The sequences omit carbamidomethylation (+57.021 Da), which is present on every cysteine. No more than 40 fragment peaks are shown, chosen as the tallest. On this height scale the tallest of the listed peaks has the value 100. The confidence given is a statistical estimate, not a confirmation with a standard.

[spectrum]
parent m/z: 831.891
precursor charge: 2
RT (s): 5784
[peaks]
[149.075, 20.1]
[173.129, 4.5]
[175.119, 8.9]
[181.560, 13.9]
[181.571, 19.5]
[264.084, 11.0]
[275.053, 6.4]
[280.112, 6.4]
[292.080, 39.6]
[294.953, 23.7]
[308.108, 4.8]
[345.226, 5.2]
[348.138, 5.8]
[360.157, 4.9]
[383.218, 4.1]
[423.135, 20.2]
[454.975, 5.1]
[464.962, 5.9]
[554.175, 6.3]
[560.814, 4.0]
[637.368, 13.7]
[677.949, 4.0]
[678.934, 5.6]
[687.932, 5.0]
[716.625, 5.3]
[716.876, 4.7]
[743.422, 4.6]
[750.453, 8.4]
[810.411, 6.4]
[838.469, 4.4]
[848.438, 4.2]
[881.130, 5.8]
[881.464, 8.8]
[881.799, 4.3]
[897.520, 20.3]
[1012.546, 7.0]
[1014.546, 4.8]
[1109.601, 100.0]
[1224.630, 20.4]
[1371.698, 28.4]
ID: MCFDPDFISYVLR
Reliability: 0.99
Molecular formula: C76H111N17O21S2 | Calculated mass: 1661.7582 Da | Bonds covered: 8 of 12 | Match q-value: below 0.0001 | Protein's organism: Saccharomyces cerevisiae | Residues whose order the peaks leave open: M1-C2, S9-L12
What each peak is:
- y9, 1109.60
- b2, 292.08
- y11, 1371.70
- y10, 1224.63
- y7, 897.52
- internal CFD, 423.14
- y5, 637.37
- a2, 264.08
- y1, 175.12
- y6, 750.45
- y8, 1012.55
- internal CF-CO, 280.11
- b4, 554.18
- internal FDP, 360.16
- internal CF, 308.11

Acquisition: Material from Saccharomyces cerevisiae was analysed. Recorded for this sample: material: cells; medium: medium lacking leucine and uracil. The protease here was trypsin. Acquisition: HCD on Orbitrap Eclipse.